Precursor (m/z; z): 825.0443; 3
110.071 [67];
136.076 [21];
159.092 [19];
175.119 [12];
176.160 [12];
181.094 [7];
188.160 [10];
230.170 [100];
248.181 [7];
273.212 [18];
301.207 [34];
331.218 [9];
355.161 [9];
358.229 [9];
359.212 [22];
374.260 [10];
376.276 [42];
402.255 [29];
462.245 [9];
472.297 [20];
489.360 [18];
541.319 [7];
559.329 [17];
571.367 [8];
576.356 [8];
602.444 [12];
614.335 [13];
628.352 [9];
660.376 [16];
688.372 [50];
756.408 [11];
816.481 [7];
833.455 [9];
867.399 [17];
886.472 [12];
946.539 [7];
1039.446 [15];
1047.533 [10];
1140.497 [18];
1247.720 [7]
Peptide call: (tmt)-ELSEPTM(ox)YHTGDFEEWTR (confident)
Modifications: a TMT 6/10/11-plex tag on the N-terminus and oxidation on M7 | Chemical formula: C106[13C]4H158N25[15N]O37S | Calculated mass: 2472.1106 Da | Precursor mass error: +0.2 ppm | Intensity explained: 58% | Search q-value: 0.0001 | Source protein: Reelin (RELN, P78509) | Protein positions: 1353-1370
Labelled peaks:
immonium H	110.071
immonium Y	136.076
immonium W	159.092
y1	175.119
intact tag	230.170
a1	331.218
b1	359.212
y3	462.245
b2	472.297
b3-18	541.319
b3	559.329
a4	660.376
b4	688.372
y6	867.399
b6	886.472
y8	1039.446
y9	1140.497

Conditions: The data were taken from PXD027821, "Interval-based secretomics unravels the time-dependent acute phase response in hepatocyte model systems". In terms of species, the sample is from Homo sapiens. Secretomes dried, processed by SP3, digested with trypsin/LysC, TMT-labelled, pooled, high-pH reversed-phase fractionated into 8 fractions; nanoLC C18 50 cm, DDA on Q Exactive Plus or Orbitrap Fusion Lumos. The sample: material: secretome (cell culture supernatant). The proteins underwent trypsin digestion.